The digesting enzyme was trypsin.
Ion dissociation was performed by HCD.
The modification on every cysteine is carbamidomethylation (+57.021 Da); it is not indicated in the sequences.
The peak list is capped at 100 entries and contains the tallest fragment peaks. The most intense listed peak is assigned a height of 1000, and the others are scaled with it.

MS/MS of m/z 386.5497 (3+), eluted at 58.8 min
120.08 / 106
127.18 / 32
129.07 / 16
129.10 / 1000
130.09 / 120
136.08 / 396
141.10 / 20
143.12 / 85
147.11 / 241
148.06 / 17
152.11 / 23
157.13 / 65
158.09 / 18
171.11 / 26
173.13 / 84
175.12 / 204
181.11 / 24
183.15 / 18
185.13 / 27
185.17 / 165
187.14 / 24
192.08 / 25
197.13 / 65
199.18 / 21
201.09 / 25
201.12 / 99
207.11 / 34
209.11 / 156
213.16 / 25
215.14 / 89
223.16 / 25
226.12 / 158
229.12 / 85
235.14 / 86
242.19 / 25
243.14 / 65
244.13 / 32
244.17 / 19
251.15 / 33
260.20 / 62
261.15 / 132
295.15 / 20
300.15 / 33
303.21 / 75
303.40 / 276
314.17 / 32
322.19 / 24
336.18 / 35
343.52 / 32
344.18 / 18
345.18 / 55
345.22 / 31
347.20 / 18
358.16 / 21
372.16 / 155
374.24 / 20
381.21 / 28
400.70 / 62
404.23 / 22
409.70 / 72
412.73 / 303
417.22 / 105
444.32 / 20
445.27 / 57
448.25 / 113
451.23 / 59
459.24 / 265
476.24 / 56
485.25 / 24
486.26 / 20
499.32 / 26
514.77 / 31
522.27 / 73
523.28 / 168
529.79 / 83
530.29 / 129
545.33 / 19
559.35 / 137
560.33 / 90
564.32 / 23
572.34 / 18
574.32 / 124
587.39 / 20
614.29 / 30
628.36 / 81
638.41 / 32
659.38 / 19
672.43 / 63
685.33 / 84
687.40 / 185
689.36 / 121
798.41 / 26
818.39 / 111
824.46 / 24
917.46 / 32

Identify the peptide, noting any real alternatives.
VYAHIEAINK
Confidence: firm, 99%
Other candidates: none

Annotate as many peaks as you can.
129.10 y1-18, 130.09 y1-17, 136.08 imm Y, 147.11 y1, 235.14 a2, 244.13 y2-17, 261.15 y2, 314.17 internal-IEA, 322.19 internal-AHI, 372.16 internal-YAH, 374.24 y3, 404.23 y7-17^2+, 412.73 y7^2+, 445.27 y4, 448.25 y8^2+, 451.23 internal-AHIE, 485.25 internal-YAHI, 529.79 y9^2+, 574.32 y5, 687.40 y6, 824.46 y7

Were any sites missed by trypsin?
No.

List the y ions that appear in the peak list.
y1, y2, y3, y4, y5, y6, y7, y8 and y9.

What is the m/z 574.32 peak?
Ion y5 is the peak at m/z 574.32: the last 5 residues (EAINK), charge 1+.